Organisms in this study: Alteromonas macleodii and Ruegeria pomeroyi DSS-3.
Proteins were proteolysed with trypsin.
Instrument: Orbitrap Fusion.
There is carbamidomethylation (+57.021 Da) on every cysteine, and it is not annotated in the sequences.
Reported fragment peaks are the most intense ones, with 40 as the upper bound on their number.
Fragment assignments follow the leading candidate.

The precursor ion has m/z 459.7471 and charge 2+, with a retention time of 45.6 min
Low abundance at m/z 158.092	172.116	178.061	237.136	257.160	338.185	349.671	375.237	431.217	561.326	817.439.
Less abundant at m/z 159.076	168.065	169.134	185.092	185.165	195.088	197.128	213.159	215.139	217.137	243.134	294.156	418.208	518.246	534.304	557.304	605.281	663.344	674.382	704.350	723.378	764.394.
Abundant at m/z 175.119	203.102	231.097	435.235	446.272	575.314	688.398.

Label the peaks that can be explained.
175.119 y1 +R
375.237 y3 +TV
446.272 y4 +A
575.314 y5 +E
688.398 y6 +I
817.439 y7 +E
231.097 b2 +TE
158.092 y1-NH3
257.160 y2-NH3
557.304 y5-H2O
203.102 a2
215.139 internal EI-CO
243.134 internal EI

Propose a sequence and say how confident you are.
1) TEIEATVR (secure)
Apparently also in the isolation window: GHVHSPTEVPYR/3 at m/z 460.23, with b2 195.088, b3 294.156, b4 431.217, y3 435.235, b5 518.246, y4 534.304, y5 663.344, y6 764.394